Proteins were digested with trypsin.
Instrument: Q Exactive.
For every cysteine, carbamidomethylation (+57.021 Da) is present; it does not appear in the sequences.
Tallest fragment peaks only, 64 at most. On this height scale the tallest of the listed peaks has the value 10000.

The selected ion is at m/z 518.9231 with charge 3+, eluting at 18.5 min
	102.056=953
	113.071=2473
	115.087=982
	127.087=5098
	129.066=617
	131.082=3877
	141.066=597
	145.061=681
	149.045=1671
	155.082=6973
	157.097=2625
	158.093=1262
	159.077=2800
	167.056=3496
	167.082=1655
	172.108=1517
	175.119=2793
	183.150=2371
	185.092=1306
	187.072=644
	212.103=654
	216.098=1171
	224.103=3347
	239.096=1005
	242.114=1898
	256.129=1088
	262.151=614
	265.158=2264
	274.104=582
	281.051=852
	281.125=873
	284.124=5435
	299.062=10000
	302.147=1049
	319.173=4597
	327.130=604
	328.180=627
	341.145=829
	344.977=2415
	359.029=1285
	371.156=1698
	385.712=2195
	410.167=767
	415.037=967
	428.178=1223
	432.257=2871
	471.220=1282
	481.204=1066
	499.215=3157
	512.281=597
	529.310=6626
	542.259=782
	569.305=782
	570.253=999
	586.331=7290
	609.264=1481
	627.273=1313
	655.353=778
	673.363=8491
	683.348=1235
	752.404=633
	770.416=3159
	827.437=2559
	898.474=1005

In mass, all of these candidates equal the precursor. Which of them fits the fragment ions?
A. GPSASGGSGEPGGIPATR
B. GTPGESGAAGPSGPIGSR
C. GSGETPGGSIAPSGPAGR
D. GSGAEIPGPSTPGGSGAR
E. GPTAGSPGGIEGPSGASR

Selected: B, GTPGESGAAGPSGPIGSR. Matched b and y ions per candidate: 3 for A, 14 for B, 2 for C, 2 for D and 5 for E.

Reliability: 0.98
Peak identities:
imm(E) 102.06
internal PG-CO 127.09
internal GA 129.07
a2 131.08
b2-H2O 141.07
internal SG 145.06
internal PG 155.08
internal PS-CO 157.10
y1-NH3 158.09
b2 159.08
internal PS-H2O 167.08
y1 175.12
internal PS 185.09
internal GE 187.07
internal SGA 216.10
internal GPS-H2O 224.10
internal GPS 242.11
b3 256.13
y2 262.15
y5++ 265.16
internal GES 274.10
internal PGE 284.12
y3-NH3 302.15
y3 319.17
y7-H2O++ 328.18
internal PGES 371.16
y8++ 385.71
internal PGESG 428.18
y4 432.26
internal PGESGA 499.22
y5-NH3 512.28
y5 529.31
y6-NH3 569.31
y6 586.33
y7-H2O 655.35
y7 673.36
y8-H2O 752.40
y8 770.42
y9 827.44
y10 898.47